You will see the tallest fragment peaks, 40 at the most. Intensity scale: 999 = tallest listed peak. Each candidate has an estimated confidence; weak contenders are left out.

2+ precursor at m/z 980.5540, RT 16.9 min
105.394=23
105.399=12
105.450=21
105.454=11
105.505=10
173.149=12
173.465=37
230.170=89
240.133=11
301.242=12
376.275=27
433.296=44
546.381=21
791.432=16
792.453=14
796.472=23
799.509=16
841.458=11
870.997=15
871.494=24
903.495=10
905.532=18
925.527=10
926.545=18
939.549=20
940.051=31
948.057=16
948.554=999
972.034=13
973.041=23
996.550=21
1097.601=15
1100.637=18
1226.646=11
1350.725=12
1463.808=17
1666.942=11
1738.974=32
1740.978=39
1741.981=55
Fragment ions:
- 376.28: y1
- 433.30: y2
- 546.38: y3
- 796.47: y5
- 925.53: y6
- 996.55: y7
- 1097.60: y8
- 1226.65: y9
- 792.45: y10++
- 799.51: b3-CH4SO
- 1100.64: b6-CH4SO
- 1350.73: b8-CH4SO
- 1463.81: b9-CH4SO
- 948.55: p-CH4SO++
- 972.03: p-NH3++
- 230.17: cleaved tag
Sequence: (+229.16)-M(+15.99)K(+229.16)ETAESYLGK(+229.16) (90%)
Calculated mass: 1959.0955 Da
Cleavages seen: 9 of 10
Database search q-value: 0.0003
Source protein: Endoplasmic reticulum chaperone BiP (CTHT_0044200, G0S916)
Measured neutral mass: 1959.093 Da

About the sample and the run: Taxonomy: Thermochaetoides thermophila. Sample conditions: strain: CGMCC 3.17990; material: mycelium; medium: CCM medium; time: 3 days growth; temperature: 30, 50 and 55 °C mixed in one TMT set; fraction: 4. Protein digestion was performed with trypsin. MS/MS on Q Exactive Plus, fragmentation by HCD.